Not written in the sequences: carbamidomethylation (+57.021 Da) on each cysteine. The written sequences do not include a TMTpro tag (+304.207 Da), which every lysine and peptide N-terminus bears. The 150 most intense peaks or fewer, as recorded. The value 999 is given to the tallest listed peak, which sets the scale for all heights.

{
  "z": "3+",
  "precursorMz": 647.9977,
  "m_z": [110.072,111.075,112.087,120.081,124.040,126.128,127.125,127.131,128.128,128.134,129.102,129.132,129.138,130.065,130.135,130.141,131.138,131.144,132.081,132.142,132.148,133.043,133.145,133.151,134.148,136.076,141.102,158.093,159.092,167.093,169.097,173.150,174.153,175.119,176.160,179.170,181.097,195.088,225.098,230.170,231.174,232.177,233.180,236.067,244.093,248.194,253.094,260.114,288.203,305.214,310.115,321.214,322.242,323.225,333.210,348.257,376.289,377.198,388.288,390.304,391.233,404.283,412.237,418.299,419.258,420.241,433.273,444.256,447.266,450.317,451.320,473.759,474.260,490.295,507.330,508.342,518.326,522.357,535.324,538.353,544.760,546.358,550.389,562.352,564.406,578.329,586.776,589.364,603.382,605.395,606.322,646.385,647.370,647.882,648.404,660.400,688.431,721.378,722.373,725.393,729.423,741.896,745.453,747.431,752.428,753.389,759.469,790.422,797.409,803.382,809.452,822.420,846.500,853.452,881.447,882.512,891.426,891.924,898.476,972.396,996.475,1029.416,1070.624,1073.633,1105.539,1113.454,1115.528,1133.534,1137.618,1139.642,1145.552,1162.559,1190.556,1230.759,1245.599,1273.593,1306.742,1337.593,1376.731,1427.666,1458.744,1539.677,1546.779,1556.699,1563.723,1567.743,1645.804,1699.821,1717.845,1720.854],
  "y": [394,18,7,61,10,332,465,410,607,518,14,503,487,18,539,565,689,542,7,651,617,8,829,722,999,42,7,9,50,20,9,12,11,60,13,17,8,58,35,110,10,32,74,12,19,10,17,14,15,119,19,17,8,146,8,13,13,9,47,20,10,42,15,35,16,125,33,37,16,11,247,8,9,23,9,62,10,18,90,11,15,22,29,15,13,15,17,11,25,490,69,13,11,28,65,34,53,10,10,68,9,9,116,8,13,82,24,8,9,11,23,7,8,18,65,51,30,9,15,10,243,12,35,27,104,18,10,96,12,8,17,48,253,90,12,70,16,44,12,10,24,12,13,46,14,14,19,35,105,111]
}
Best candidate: DWFQDHGM[+15.9949]PGK
Confidence in the match: 99%
Modified residues: oxidation on M8
Molecular formula: C75[13C]14H130N18[15N]4O24S
Monoisotopic mass: 1940.9700 Da
Explained intensity: 85%
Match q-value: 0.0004
Species: Python bivittatus
Marked peaks: [(451.320, "y1"), (508.342, "y2"), (605.395, "y3"), (752.428, "y4"), (809.452, "y5"), (473.759, "y6^2"), (420.241, "b1"), (606.322, "b2"), (753.389, "b3"), (881.447, "b4"), (996.475, "b5"), (1133.534, "b6"), (1190.556, "b7"), (1337.593, "b8"), (688.431, "y4-CH4SO"), (745.453, "y5-CH4SO"), (882.512, "y6-CH4SO"), (1458.744, "y10-CH4SO"), (1115.528, "b6-H2O"), (586.776, "b7-H2O^2"), (1273.593, "b8-CH4SO"), (1427.666, "b10-CH4SO"), (578.329, "a2"), (725.393, "a3"), (853.452, "a4"), (1105.539, "a6"), (1162.559, "a7"), (167.093, "internal HG-CO"), (195.088, "internal HG"), (225.098, "internal DH-CO"), (244.093, "internal QD"), (253.094, "internal DH"), (310.115, "internal DHG"), (110.072, "H immonium"), (120.081, "F immonium"), (159.092, "W immonium"), (305.214, "tag ion"), (126.128, "reporter ion"), (127.125, "reporter ion"), (127.131, "reporter ion"), (128.128, "reporter ion"), (128.134, "reporter ion"), (129.132, "reporter ion"), (129.138, "reporter ion"), (130.135, "reporter ion"), (130.141, "reporter ion"), (131.138, "reporter ion"), (131.144, "reporter ion"), (132.142, "reporter ion"), (132.148, "reporter ion"), (133.145, "reporter ion"), (133.151, "reporter ion"), (134.148, "reporter ion"), (111.075, "H immonium iso1"), (474.260, "y6^2 iso1")]

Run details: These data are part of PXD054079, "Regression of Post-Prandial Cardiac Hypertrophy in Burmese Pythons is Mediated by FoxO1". Organism(s): Python bivittatus. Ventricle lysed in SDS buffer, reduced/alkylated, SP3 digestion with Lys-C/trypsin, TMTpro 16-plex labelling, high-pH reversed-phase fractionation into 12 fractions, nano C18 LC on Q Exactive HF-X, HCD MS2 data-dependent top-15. Sample conditions: material: heart ventricle tissue; mixed: pooled feeding timepoints (TMT multiplex). Protease used: trypsin. Run on Q Exactive HF-X. Fragments with a clear isotope pattern were recalculated as singly charged ions.